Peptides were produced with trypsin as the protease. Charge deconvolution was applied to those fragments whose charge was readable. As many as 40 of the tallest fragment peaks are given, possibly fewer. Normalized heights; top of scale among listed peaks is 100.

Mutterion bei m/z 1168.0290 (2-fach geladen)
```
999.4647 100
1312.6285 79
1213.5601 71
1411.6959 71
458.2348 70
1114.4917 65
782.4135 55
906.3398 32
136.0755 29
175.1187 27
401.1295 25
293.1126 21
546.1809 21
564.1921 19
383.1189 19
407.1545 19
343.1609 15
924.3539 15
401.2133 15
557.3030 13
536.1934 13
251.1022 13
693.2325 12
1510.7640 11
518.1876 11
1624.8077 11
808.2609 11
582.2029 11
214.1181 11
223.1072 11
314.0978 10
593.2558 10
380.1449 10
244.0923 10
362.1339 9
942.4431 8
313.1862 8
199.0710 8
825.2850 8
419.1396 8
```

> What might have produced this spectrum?
* ESDSYENVVVVDGC[Carbamidomethyl]PQVGPER [very strong, 99%]

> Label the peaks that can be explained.
- y1, 175.1187
- y3, 401.2133
- y4, 458.2348
- y5, 557.3030
- y7, 782.4135
- y8, 942.4431
- y9, 999.4647
- y10, 1114.4917
- y11, 1213.5601
- y12, 1312.6285
- y13, 1411.6959
- y14, 1510.7640
- y15, 1624.8077
- b4, 419.1396
- b5, 582.2029
- b7, 825.2850
- b8, 924.3539
- b2-H2O, 199.0710
- b3-H2O, 314.0978
- b4-H2O, 401.1295
- b5-H2O, 564.1921
- b6-H2O, 693.2325
- b7-NH3, 808.2609
- b8-H2O, 906.3398
- NV internal, 214.1181
- SY-CO internal, 223.1072
- EN internal, 244.0923
- SY internal, 251.1022
- YE internal, 293.1126
- NVV internal, 313.1862
- ENV internal, 343.1609
- SYE-H2O internal, 362.1339
- SYE internal, 380.1449
- YEN internal, 407.1545
- imm Y, 136.0755

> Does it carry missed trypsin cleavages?
No missed cleavages.